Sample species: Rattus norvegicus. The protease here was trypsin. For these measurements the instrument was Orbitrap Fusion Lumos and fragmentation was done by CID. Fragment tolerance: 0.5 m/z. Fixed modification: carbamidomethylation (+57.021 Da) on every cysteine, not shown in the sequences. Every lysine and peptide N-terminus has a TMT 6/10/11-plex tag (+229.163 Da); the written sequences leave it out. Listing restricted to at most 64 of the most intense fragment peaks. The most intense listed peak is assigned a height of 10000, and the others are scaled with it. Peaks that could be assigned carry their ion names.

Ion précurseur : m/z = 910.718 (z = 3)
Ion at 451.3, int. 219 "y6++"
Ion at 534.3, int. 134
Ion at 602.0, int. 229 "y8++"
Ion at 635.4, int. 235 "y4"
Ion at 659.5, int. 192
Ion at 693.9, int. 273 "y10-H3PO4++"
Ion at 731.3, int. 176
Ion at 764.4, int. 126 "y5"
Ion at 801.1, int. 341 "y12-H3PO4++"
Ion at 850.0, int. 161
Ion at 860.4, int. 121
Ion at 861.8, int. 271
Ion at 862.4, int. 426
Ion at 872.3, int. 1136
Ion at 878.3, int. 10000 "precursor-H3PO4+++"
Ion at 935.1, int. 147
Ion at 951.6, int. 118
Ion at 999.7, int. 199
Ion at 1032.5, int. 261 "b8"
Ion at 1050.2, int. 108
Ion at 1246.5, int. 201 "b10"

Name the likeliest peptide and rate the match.
AGEEDEGDVDS[+79.9663]DWDHETSAK (98%)

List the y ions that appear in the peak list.
y4, y5, y6 and y8.

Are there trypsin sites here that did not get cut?
None were missed.

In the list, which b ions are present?
b8 and b10.

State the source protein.
NBAS subunit of NRZ tethering complex (Nbas, F1M0U5), residues 497 to 516.